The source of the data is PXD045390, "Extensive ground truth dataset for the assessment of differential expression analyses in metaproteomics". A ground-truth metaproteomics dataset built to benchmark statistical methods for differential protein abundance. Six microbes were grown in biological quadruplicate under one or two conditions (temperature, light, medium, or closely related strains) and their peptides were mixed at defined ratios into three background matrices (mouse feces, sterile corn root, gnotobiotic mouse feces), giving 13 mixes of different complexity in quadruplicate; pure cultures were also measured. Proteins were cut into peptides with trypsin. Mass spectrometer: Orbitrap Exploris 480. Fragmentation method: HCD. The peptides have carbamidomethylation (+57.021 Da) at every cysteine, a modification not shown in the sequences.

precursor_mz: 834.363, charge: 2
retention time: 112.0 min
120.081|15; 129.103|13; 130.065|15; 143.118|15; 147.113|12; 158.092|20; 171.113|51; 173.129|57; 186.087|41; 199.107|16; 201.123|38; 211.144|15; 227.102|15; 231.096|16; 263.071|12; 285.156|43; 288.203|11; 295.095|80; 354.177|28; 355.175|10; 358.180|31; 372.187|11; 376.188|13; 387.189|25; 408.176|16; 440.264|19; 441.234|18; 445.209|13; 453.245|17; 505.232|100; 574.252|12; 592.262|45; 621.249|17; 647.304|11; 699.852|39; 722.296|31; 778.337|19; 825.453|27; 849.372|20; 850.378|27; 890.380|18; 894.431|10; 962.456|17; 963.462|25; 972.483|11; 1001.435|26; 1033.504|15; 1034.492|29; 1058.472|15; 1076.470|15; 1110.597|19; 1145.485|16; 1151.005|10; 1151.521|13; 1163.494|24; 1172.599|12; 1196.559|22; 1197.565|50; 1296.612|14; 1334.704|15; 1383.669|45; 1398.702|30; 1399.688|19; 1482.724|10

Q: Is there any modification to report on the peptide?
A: Yes, the peptide bears oxidation on M14.

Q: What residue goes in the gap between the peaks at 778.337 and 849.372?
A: The gap equals 71.035 and corresponds to alanine (A), which has a residue mass of 71.037.

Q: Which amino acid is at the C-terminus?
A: It is glutamate (E).

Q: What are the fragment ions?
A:
295.095 → y(2) +M(ox)E
408.176 → y(3) +L
505.232 → y(4) +P
592.262 → y(5) +S
778.337 → y(6) +W
849.372 → y(7) +A
199.107 → b(2) +TP
722.296 → b(7)
890.380 → b(9) +PA
1076.470 → b(10) +W
1163.494 → b(11) +S
231.096 → y(2)-CH4SO
441.234 → y(4)-CH4SO
574.252 → y(5)-H2O
445.209 → b(4)-H2O
1058.472 → b(10)-H2O
1145.485 → b(11)-H2O
171.113 → a(2)
355.175 → int(PAW)
358.180 → int(PLM(ox))
621.249 → int(PTYGSD)

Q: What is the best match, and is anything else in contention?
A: TPTYGSDPAWSPLM(ox)E (high, 99%)
Further peaks fit a co-eluting peptide: NAVSVYALAMEAADGGK/2 at m/z 833.91, with y(1) 147.113, b(2) 186.087, b(3) 285.156, b(4) 372.187, y(10) 962.456, y(12) 1196.559